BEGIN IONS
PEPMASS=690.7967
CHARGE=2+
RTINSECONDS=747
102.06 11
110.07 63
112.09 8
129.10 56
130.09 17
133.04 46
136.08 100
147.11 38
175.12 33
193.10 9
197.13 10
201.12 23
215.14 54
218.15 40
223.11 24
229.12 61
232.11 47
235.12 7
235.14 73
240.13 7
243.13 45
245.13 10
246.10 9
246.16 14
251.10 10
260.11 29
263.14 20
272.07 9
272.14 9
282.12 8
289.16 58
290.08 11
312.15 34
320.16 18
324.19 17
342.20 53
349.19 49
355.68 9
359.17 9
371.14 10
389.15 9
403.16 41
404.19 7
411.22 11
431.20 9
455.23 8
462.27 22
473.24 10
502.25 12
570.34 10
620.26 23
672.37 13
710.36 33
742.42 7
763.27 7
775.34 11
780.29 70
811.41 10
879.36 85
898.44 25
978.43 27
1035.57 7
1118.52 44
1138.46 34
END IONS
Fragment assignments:
ion	m/z
y1 +R	175.12
y2 +N	289.16
y3 +D	404.19
y5 +SE	620.26
y6 +C[Carbamidomethyl]	780.29
y7 +V	879.36
y8 +V	978.43
y9 +C[Carbamidomethyl]	1138.46
b2 +IE	243.13
b3 +C[Carbamidomethyl]	403.16
y2-NH3	272.14
y6-NH3	763.27
a2	215.14
internal C[Carbamidomethyl]VV	359.17
internal EC[Carbamidomethyl]V-H2O	371.14
internal EC[Carbamidomethyl]V	389.15
imm E	102.06
imm R-NH3	112.09
imm C(cam)	133.04
Sequence: IEC[Carbamidomethyl]VVC[Carbamidomethyl]SEDNR 99%
PTMs: carbamidomethylation on C3 and carbamidomethylation on C6 | Error: -1.5 ppm | Matched intensity: 35% | Backbone bonds with an ion: 8 of 10 | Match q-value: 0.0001 | Protein: DNA-directed RNA polymerase subunit alpha (rpoA, A3DJK1) | Location: 9-19 | Protein's organism: Acetivibrio thermocellus | Observed mass: 1379.579 Da | Residues the ladder does not order: I1-E2, S7-E8

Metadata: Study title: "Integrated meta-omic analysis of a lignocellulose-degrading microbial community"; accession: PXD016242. Sample details: organism: SEM1b microbial consortium (Ruminiclostridium thermocellum, Coprothermobacter proteolyticus, Methanothermobacter thermautotrophicus and others); material: cells from culture; medium: spruce cellulose medium; time: 13 h. The enzyme used for digestion was trypsin. How were the spectra acquired? On Q Exactive, using HCD.